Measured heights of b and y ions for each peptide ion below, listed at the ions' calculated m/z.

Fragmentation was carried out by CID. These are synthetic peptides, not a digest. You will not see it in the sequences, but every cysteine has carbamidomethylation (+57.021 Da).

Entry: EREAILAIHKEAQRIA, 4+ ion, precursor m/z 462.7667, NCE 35
286.151=7 b2
300.161=2 b5++
318.182=4 y8+++
356.703=13 b6++
379.556=17 y10+++
392.222=2 b7++
408.240=4 y7++
415.194=1 b3
417.251=36 y11+++
430.910=8 b11+++
448.764=1 b8++
454.589=2 b12+++
476.770=22 y8++
486.231=13 b4
487.299=4 y4
517.293=2 b9++
533.312=26 y9++
558.336=2 y5
568.830=100 y10++
581.341=10 b10++
587.004=2 b15+++
599.315=33 b5
625.372=32 y11++
681.914=2 y12++
687.378=4 y6
712.399=7 b6
783.436=5 b7
815.473=3 y7

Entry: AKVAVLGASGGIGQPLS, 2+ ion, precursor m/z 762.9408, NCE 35
299.208=2 b3
316.187=35 y3
370.245=3 b4
444.245=2 y4
469.313=12 b5
501.267=3 y5
582.397=17 b6
605.351=2 b14++
614.351=2 y6
639.419=7 b7
653.878=9 b15++
671.372=3 y7
710.456=51 b8
728.394=7 y8
797.488=8 b9
815.426=12 y9
854.509=3 b10
886.463=3 y10
911.531=4 b11
943.484=18 y11
1024.615=25 b12
1056.568=20 y12
1081.636=5 b13
1155.637=5 y13
1209.695=100 b14
1226.674=2 y14
1325.742=2 y15

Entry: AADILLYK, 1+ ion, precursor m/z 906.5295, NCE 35
258.108=4 b3
310.176=17 y2
371.193=36 b4
423.260=51 y3
484.277=92 b5
536.344=36 y4
597.361=82 b6
649.428=100 y5
760.424=44 b7
764.455=18 y6
835.492=2 y7

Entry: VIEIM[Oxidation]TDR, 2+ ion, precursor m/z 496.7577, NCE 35
175.119=3 y1
213.160=28 b2
290.146=3 y2
342.202=13 b3
391.194=17 y3
447.223=7 y7++
455.286=7 b4
538.229=18 y4
602.322=4 b5
651.313=27 y5
703.370=1 b6
780.356=100 y6
818.396=2 b7
893.440=3 y7